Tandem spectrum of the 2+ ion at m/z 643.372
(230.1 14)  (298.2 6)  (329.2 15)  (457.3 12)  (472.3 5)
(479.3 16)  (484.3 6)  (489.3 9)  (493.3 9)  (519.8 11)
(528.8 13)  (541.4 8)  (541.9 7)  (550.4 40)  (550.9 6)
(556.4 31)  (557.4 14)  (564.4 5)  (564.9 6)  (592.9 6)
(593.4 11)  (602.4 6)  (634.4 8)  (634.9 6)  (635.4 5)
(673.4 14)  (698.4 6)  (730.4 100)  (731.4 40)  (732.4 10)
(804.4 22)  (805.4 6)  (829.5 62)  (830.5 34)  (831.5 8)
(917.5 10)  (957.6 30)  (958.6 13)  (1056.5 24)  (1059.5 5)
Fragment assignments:
y3+	489.3
y4+	602.4
y5+	673.4
y6+	730.4
y7+	829.5
y8+	957.6
y8++	479.3
y9+	1056.5
y9++	528.8
y10++	564.4
y11++	592.9
b3+	230.1
b4+	329.2
b5+	457.3
b6+	556.4
b11++	541.4
y3-NH3+	472.3
parent-H2O++	634.4
b6+ isotope	557.4
y6+ isotope	731.4
y7+ isotope	830.5
y8+ isotope	958.6
What it could be: {"TGAVKVGAIQRW": 0.99}
Elemental formula: C58H96N18O15
Bond coverage: 10 of 11
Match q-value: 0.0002
Taxon: Homo sapiens
Order not shown by the fragments: Q10-R11

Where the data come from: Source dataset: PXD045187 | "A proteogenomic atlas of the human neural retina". The specimen is from Homo sapiens. Sample details: material: neural retina; clinical group: healthy (no visual impairment). Enzyme used for proteolysis: chymotrypsin. MS instrument: timsTOF Pro 2. MS2 resolution: low (0.5 m/z tolerance).